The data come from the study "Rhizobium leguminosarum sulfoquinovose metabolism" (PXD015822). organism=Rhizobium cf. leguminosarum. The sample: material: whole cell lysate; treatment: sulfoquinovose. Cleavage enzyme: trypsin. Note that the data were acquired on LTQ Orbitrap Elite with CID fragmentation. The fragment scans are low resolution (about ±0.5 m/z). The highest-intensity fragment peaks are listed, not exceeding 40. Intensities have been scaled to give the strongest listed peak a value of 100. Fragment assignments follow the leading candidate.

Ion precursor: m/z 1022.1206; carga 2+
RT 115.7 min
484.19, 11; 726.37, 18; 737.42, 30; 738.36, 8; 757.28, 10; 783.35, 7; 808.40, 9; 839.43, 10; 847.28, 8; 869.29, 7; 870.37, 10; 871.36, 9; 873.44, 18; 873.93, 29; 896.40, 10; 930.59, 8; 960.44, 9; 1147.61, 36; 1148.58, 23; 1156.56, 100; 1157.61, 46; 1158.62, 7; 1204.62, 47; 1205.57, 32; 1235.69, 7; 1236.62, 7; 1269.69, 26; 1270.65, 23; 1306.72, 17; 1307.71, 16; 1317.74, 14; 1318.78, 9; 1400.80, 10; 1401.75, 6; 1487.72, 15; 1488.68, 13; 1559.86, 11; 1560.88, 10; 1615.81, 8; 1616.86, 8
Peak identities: y4 (484.19), y7 (737.42), y8 (808.40), y11 (1147.61), y12 (1204.62), y13 (1317.74), y17++ (873.93), b7 (726.37), b8 (839.43), b9 (896.40), b12 (1235.69), b13 (1306.72), b16 (1559.86), y7 13C (738.36), y11 13C (1148.58), y12 13C (1205.57), b12 13C (1236.62), b13 13C (1307.71), y13 13C (1318.78)
Best candidate: LAIPAFLIGPEIAPGVPVLR
Conf.: strong
Explained intensity: 49%
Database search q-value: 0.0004
Measured neutral mass: 2042.227 Da